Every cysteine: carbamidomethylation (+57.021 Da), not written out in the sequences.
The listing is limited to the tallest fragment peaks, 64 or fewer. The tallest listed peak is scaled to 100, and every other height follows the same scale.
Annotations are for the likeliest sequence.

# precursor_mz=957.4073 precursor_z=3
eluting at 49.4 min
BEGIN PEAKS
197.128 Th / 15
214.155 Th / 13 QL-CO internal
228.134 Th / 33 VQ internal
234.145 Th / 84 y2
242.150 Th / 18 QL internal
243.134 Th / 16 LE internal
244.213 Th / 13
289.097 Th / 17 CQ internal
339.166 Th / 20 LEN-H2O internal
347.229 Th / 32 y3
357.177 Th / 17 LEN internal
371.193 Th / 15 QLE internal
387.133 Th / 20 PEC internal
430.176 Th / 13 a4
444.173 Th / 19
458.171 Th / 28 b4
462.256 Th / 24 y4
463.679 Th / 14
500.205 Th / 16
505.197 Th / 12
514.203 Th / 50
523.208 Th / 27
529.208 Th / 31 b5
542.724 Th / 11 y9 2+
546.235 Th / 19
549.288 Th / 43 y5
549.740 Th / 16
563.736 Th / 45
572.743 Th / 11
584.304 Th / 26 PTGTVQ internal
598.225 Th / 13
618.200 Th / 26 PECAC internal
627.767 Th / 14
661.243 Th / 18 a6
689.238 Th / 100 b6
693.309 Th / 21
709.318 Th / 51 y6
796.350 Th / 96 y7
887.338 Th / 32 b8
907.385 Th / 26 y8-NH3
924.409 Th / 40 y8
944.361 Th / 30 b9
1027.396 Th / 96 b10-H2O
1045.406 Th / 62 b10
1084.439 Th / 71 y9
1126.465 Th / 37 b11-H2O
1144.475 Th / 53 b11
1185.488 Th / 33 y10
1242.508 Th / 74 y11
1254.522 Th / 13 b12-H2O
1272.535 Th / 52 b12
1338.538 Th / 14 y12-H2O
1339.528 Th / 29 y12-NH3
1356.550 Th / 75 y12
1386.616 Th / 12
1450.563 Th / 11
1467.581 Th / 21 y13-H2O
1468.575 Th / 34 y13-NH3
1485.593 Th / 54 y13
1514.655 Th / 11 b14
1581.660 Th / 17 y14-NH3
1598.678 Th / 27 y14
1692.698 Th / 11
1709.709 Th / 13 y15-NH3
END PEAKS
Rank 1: APECACPTGTVQLENGTCQSCSDLSK (very strong)
Formula: C112H184N34O46S4 | Calculated monoisotopic mass: 2869.1987 Da | Precursor mass error: +0.5 ppm | Intensity explained: 83% | Bonds covered: 20 of 25 | Protein match: EGF-like domain-containing protein (EHI_006980, A0A8U0WPN4) | Species: Entamoeba histolytica | Order not shown by the fragments: A1-C4, P7-T8, S25-K26

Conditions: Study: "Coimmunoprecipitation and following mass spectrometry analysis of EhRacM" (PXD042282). The origin of the sample is Entamoeba histolytica HM-1:IMSS. Sample conditions: strain: HM-1:IMSS; material: trophozoites; genotype: empty vector (pEhEx-HA mock); treatment: DSP crosslinking; medium: BIS medium; extract: anti-HA co-immunoprecipitation eluate. Proteins were cut into peptides with trypsin. Data were collected on Orbitrap Fusion Lumos.